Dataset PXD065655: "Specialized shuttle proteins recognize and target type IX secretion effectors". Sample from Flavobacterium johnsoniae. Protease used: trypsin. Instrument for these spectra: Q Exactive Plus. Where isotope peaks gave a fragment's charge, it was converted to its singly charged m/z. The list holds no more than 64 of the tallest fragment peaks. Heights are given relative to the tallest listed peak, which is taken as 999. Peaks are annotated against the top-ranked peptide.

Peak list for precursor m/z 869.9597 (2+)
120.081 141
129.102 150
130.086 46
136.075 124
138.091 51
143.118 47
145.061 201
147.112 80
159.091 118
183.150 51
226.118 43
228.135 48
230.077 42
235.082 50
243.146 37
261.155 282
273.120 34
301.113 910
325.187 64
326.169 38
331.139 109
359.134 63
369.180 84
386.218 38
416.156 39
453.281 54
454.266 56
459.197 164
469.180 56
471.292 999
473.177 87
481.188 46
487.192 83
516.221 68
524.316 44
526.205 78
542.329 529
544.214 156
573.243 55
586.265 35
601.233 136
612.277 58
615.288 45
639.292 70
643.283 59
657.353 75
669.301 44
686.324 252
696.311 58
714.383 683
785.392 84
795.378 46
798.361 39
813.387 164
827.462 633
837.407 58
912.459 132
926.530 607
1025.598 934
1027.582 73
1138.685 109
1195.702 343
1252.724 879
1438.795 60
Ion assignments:
147.112,y1 +K
261.155,y2 +N
471.292,y4 +PI
542.329,y5 +A
657.353,y6 +D
714.383,y7 +G
827.462,y8 +L
926.530,y9 +V
1025.598,y10 +V
1138.685,y11 +I
1195.702,y12 +G
1252.724,y13 +G
1438.795,y14 +W
301.113,b3 +AGD(+57.02)
487.192,b4 +W
544.214,b5 +G
601.233,b6 +G
813.387,b8 +IV
912.459,b9 +V
129.102,y1-H2O
130.086,y1-NH3
243.146,y2-H2O
453.281,y4-H2O
454.266,y4-NH3
469.180,b4-H2O
526.205,b5-H2O
696.311,b7-H2O
795.378,b8-H2O
273.120,a3
459.197,a4
516.221,a5
573.243,a6
785.392,a8
228.135,int IN
230.077,int GD(+57.02)
325.187,int PIN
331.139,int D(+57.02)W-CO
359.134,int D(+57.02)W
416.156,int GD(+57.02)W
473.177,int GD(+57.02)WG
159.091,imm(W)
Top candidate: AGD(+57.02)WGGIVVLGDAPINK
Match probability: 70%
Also possible: nothing close
Precursor neutral mass: 1737.905 Da